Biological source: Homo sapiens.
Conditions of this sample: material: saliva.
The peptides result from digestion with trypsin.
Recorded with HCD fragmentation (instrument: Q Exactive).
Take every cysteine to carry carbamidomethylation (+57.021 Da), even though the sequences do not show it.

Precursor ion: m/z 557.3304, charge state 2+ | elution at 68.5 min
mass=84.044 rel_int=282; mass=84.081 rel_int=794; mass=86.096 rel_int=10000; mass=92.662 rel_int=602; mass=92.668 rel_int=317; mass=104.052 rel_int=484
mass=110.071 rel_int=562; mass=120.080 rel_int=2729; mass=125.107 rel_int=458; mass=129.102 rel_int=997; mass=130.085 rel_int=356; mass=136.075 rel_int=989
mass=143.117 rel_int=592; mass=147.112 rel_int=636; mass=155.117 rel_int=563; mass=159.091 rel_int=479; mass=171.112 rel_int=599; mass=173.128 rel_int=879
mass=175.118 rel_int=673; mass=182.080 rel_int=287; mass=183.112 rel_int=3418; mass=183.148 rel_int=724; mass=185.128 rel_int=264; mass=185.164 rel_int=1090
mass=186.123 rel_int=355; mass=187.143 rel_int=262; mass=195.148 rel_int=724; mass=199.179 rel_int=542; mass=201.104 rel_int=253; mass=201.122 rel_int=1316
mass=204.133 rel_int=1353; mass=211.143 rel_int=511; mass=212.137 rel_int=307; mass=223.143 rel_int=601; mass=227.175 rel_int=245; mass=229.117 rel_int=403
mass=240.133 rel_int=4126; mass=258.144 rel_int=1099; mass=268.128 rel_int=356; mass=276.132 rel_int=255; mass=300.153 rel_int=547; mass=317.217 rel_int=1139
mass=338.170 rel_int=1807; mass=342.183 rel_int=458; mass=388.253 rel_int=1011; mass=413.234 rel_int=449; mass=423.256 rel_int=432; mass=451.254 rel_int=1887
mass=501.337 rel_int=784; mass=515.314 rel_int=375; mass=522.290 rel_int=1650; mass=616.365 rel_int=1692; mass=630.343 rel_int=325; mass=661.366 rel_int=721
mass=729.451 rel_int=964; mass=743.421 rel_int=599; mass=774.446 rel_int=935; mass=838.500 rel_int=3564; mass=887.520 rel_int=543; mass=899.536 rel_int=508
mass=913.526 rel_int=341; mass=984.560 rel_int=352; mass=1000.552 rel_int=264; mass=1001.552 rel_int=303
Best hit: LSGLLDSPALK (99%)
Mods: none; Molecular formula: C50H88N12O16; Monoisotopic mass: 1112.6441 Da; Matched intensity: 51%; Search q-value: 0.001; Source protein: Fatty acid synthase (FASN, P49327); Position in protein: 1215-1225; Organism: Homo sapiens; Measured neutral mass: 1112.646 Da; Stretches of unproven order: S7-L10
Fragment annotation: immonium K-17 (84.081) | immonium L/I (86.096) | y(1)-18 (129.102) | y(1)-17 (130.085) | int. GL-28 (143.117) | y(1) (147.112) | int. GL (171.112) | a(2) (173.128) | b(2)-18 (183.112) | int. AL (185.128) | int. LL-28 (199.179) | b(2) (201.122) | int. LL (227.175) | int. LD (229.117) | b(3)-18 (240.133) | b(3) (258.144) | y(5) (515.314) | y(6) (630.343) | y(7) (743.421) | y(8)-18 (838.500) | y(9) (913.526) | y(10) (1000.552) | y(10) 13C (1001.552)